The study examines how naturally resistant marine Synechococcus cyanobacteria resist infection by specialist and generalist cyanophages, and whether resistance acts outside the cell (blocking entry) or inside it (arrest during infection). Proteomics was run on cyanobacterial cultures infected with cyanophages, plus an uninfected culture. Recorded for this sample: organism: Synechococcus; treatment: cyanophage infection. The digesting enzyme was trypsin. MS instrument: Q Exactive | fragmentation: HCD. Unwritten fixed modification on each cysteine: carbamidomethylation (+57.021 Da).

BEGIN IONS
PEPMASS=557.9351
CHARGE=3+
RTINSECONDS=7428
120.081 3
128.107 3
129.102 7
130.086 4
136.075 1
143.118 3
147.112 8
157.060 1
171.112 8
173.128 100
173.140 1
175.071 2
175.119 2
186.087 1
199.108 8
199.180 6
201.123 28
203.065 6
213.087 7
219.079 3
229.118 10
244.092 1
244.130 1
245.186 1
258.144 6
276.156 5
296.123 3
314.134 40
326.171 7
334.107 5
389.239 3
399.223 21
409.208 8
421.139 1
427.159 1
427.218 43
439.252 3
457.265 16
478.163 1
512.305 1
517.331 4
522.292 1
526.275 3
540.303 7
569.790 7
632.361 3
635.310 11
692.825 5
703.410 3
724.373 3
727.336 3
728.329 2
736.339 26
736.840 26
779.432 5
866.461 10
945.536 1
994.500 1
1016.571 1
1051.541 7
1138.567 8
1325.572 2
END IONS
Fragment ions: 147.11 [y1 +K], 276.16 [y2 +E], 389.24 [y3 +I], 517.33 [y4 +K], 632.36 [y5 +D], 779.43 [y6 +F], 866.46 [y7 +S], 1051.54 [y9 +GQ], 526.28 [y9(2+)], 1138.57 [y10 +S], 569.79 [y10(2+)], 635.31 [y11(2+) +M], 692.83 [y12(2+) +D], 736.34 [y13(2+) +S], 201.12 [b2 +SL], 129.10 [y1-18], 130.09 [y1-17], 258.14 [y2-18], 727.34 [y13-18(2+)], 173.13 [a2], 175.07 [int SD-28], 186.09 [int GQ], 203.07 [int SD], 219.08 [int MS], 244.13 [int DK], 334.11 [int SDM], 421.14 [int SDMS], 120.08 [immonium F], 736.84 [y13(2+) 13C]
Plausible peptides:
  SLSDMSGQSFDKIEK (99%)
Theoretical neutral mass: 1670.7822 Da; Precursor mass error: +0.8 ppm; Explained intensity: 58%